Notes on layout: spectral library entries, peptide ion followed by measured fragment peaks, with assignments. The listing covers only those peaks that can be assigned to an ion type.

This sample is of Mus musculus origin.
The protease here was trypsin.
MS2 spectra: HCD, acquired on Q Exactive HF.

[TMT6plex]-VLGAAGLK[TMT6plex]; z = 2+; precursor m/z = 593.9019
peak 230.17 I=100 <intact tag> / peak 329.24 I=42 <b1> / peak 301.24 I=30 <a1> / peak 376.28 I=24 <y1> / peak 499.34 I=15 <b3> / peak 546.38 I=13 <y3> / peak 570.38 I=13 <b4> / peak 745.48 I=13 <y6> / peak 858.56 I=12 <y7> / peak 698.44 I=11 <b6>
peak 617.42 I=11 <y4> / peak 442.32 I=11 <b2> / peak 641.42 I=9 <b5> / peak 489.36 I=7 <y2> / peak 688.46 I=3 <y5> / peak 542.39 I=3 <a4> / peak 613.42 I=2 <a5> / peak 242.15 I=1 <int(LGA)>
How sure: very strong, 99%

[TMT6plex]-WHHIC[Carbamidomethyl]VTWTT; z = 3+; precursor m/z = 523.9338
peak 553.31 I=100 <b2> / peak 345.69 I=49 <b3++> / peak 159.09 I=44 <Imm-W> / peak 120.07 I=38 <y1> / peak 690.37 I=37 <b3> / peak 230.17 I=29 <intact tag> / peak 416.25 I=27 <b1> / peak 232.11 I=20 <int(C[Carbamidomethyl]V-CO)> / peak 402.23 I=16 <b4++> / peak 482.24 I=15 <b5++>
peak 203.10 I=13 <y2-H2O> / peak 662.37 I=12 <a3> / peak 223.16 I=11 <int(HI-CO)> / peak 343.14 I=10 <int(C[Carbamidomethyl]VT-H2O)> / peak 803.45 I=10 <b4> / peak 274.12 I=9 <int(IC[Carbamidomethyl])> / peak 260.11 I=7 <int(C[Carbamidomethyl]V)> / peak 221.11 I=7 <y2> / peak 388.25 I=6 <a1> / peak 251.15 I=5 <int(HI)>
peak 361.15 I=4 <int(C[Carbamidomethyl]VT)> / peak 133.04 I=4 <Imm-C(cam)> / peak 775.46 I=3 <a4> / peak 201.12 I=3 <int(VT)>
How sure: very strong, 99%

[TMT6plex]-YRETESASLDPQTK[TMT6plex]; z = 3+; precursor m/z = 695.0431
peak 230.17 I=100 <intact tag> / peak 702.44 I=85 <y4> / peak 477.32 I=75 <y2> / peak 376.27 I=39 <y1> / peak 605.38 I=32 <y3> / peak 588.35 I=24 <y3-NH3> / peak 691.85 I=22 <b10++ 13C> / peak 1382.69 I=18 <b10 13C> / peak 1381.68 I=16 <b10> / peak 691.34 I=14 <b10++>
peak 498.25 I=11 <b6++> / peak 577.29 I=11 <b8++> / peak 393.23 I=10 <b1> / peak 489.25 I=10 <b6-H2O++> / peak 891.44 I=9 <b5-NH3> / peak 136.08 I=9 <Imm-Y> / peak 568.78 I=8 <b8-H2O++ 13C> / peak 978.47 I=8 <b6-NH3> / peak 459.31 I=7 <y2-H2O> / peak 568.28 I=7 <b8-H2O++>
peak 587.37 I=7 <y3-H2O>
How sure: very strong, 99%